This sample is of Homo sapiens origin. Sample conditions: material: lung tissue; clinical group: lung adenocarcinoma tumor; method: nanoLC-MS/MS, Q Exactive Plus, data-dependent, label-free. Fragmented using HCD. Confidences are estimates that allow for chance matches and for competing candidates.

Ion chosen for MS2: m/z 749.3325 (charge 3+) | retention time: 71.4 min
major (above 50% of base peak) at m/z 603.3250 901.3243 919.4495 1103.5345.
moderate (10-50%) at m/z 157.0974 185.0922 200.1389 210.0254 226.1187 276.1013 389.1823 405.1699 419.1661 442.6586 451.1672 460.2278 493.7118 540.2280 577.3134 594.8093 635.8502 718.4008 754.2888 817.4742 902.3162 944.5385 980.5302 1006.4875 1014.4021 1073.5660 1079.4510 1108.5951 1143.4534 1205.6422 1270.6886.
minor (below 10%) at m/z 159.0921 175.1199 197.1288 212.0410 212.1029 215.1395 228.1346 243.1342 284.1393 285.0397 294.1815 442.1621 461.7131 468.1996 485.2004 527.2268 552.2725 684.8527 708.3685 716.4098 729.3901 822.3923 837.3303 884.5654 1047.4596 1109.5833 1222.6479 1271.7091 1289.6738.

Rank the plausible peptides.
SGWHGDNM[Oxidation]LEPSPNMPWFK
Reliability: 0.99
Not ruled out: none

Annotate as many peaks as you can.
1103.53 = y9, 901.32 = b8, 919.45 = y7, 577.31 = y4, 451.17 = b8++, 460.23 = y7++, 1143.45 = b10, 1014.40 = b9, 754.29 = b7, 157.10 = int. PS-CO, 185.09 = int. PS, 442.66 = b8-NH3++, 1006.49 = y8, 1079.45 = b10-CH4SO, 294.18 = y2, 552.27 = y9++, 243.13 = int. LE, 215.14 = int. LE-CO, 442.16 = b8-H2O++, 159.09 = imm(W), 822.39 = y6, 212.10 = int. PN, 837.33 = b8-CH4SO, 468.20 = b4, 284.14 = int. PW, 527.23 = int. PSPNM

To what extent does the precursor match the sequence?
The theoretical value, m/z 749.3313, yields a relative error of +1.6 ppm.

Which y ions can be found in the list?
y2, y4, y6, y7, y8 and y9.

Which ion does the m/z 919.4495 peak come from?
m/z 919.4495 corresponds to y7, i.e. the last 7 residues (PNMPWFK), charge 1+.